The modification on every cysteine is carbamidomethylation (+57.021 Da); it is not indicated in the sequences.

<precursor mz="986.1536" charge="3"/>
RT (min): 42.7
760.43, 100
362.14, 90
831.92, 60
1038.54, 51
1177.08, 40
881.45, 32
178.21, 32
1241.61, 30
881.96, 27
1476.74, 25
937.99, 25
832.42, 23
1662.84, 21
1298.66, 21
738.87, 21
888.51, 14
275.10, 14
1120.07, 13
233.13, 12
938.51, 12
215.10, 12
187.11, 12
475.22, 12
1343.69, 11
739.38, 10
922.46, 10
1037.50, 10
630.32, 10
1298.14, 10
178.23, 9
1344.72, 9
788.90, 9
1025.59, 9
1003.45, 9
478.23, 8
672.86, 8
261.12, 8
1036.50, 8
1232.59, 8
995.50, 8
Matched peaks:
- 187.11: a2
- 215.10: b2
- 233.13: M(ox)L-CO internal
- 261.12: M(ox)L internal
- 362.14: b3
- 475.22: b4
- 478.23: YSNL internal
- 738.87: y12²⁺
- 739.38: y12²⁺+i
- 760.43: y6
- 831.92: y14²⁺
- 832.42: y14²⁺+i
- 881.45: y15²⁺
- 881.96: y15²⁺+i
- 888.51: y7
- 937.99: y16²⁺
- 938.51: y16²⁺+i
- 1025.59: y8
- 1038.54: y18²⁺
- 1120.07: y19²⁺
- 1177.08: y20²⁺
- 1232.59: y21-H2O²⁺
- 1241.61: y21²⁺
- 1298.14: y22²⁺
- 1298.66: y22²⁺+i
- 1476.74: y12
- 1662.84: y14
ID: DVM(ox)LENYSNLVSVGYCAHKPEVIFR
Conf.: 99%
Modified residues: oxidation on M3; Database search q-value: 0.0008; Order taken from the database: D1-V2, S8-N9, S12-V13, G14-A17, P20-R25

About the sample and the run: Instrument = Orbitrap Fusion ETD; fragmentation = HCD. No biological sample was used; the peptides were synthesised.